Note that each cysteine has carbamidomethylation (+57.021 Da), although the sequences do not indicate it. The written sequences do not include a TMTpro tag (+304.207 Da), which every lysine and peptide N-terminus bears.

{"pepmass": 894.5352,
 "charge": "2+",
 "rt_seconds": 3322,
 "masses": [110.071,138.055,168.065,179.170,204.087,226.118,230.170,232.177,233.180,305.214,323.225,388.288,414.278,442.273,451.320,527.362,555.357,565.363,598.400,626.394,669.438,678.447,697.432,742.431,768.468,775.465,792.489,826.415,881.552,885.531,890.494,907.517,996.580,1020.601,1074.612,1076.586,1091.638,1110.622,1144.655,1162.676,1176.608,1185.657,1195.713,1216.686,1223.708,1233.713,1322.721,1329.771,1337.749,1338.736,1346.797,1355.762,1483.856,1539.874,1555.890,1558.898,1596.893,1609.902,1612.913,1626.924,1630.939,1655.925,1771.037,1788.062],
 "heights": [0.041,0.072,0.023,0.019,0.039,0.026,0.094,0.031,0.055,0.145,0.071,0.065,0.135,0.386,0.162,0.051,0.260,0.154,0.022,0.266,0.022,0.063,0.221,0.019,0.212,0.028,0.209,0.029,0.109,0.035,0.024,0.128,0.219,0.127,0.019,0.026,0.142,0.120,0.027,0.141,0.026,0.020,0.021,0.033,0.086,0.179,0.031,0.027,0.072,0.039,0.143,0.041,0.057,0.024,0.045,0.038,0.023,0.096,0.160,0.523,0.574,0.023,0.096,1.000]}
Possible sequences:
1. HLAAALDNLNK: 0.99
Formula: C67[13C]14H136N18[15N]4O22
Calculated monoisotopic mass: 1787.0551 Da
Mass error: +0.4 ppm
Labelled peaks:
110.071: immonium H
305.214: tag ion
414.278: a1
442.273: b1
451.320: y1
527.362: a2
555.357: b2
565.363: y2
598.400: a3
626.394: b3
669.438: a4
678.447: y3
697.432: b4
768.468: b5
775.465: y4-NH3
792.489: y4
881.552: b6
885.531: p-H2O^2
890.494: y5-NH3
907.517: y5
996.580: b7
1020.601: y6
1074.612: y7-NH3
1091.638: y7
1110.622: b8
1144.655: y8-H2O
1162.676: y8
1195.713: a9
1216.686: y9-NH3
1223.708: b9
1233.713: y9
1329.771: y10-NH3
1337.749: b10
1346.797: y10
1788.062: p

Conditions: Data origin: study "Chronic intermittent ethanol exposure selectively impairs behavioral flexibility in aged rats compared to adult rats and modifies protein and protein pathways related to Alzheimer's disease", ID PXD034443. Organism: Rattus norvegicus. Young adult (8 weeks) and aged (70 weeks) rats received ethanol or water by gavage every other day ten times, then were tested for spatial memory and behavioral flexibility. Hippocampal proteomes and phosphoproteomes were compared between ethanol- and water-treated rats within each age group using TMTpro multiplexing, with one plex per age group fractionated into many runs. The sample: material: hippocampus; time: aged (70 weeks old at start); tmt mix: ethanol gavage and water gavage rats; fraction: 11. The peptides come from proteins digested with trypsin. Which instrument? Q Exactive HF.